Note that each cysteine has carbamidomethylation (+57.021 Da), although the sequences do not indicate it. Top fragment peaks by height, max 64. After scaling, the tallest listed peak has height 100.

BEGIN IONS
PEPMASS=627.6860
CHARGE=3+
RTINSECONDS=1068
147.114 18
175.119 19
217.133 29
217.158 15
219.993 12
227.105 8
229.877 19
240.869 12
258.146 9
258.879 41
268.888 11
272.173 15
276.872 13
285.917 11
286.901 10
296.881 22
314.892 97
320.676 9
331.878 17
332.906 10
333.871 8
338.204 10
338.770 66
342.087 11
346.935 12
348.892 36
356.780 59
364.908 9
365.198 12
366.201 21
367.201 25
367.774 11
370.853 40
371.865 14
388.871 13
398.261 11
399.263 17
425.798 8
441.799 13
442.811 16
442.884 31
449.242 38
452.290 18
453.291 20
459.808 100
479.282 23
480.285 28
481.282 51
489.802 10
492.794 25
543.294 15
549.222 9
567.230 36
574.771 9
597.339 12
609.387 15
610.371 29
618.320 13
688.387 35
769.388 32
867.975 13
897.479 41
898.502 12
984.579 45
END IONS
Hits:
1. REKEPEKPAKPLTTEK (probable, 90%)
Modified residues: none | Elemental formula: C82H141N23O27 | Error: -0.3 ppm | Explained intensity: 20% | From protein: Stromal membrane-associated protein 1 (Smap1, Q91VZ6) | Organism: Mus musculus | Observed mass: 1880.036 Da
Peaks accounted for:
ion	m/z
y1	147.114
y2-H2O	258.146
b5(2+)	320.676
b7(2+)	449.242
y9(2+)	492.794
b4	543.294
b10(2+)	597.339
y6	688.387
b6	769.388
b15(2+)	867.975
b7	897.479
y9	984.579

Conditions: Derived from Mus musculus. The sample: strain: C57BL/6; material: jejunum enterocytes. Protease for the digest: trypsin. For these spectra the fragmentation method was HCD.